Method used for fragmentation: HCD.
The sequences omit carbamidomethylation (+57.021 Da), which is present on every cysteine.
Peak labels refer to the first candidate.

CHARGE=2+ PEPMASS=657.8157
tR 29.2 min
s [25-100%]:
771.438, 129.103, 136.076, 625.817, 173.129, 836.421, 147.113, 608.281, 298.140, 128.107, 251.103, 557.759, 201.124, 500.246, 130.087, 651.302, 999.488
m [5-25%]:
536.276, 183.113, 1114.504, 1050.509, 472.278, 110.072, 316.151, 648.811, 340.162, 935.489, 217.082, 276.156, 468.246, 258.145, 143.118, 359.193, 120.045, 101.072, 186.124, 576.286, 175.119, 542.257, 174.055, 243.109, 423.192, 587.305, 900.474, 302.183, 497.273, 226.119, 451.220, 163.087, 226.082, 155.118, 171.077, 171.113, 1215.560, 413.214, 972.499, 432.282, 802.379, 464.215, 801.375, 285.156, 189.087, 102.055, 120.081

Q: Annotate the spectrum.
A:
y_1	147.113
y_2	276.156
y_3	423.192
y_4	536.276
y_5	651.302
y_7	836.421
y_8	999.488
y_8^2	500.246
y_9	1114.504
y_9^2	557.759
y_10	1215.560
y_10^2	608.281
b_2	201.124
b_3	316.151
y_1-H2O	129.103
y_1-NH3	130.087
y_2-H2O	258.145
y_3-CH4SO	359.193
y_4-CH4SO	472.278
y_5-CH4SO	587.305
y_8-CH4SO	935.489
y_8-CH4SO^2	468.246
y_9-CH4SO	1050.509
y_10-CH4SO^2	576.286
b_2-H2O	183.113
b_3-H2O	298.140
a_2	173.129
p-CH4SO^2	625.817
p-H2O^2	648.811
internal GK	186.124
internal TD-CO	189.087
internal TD	217.082
internal DYGK	464.215
immonium E	102.055
immonium Y	136.076

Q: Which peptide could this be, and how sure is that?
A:
1. VTDYGKDLM(+15.99)EK | 99%

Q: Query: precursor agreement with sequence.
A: A theoretical m/z of 657.8159 puts the error at -0.4 ppm.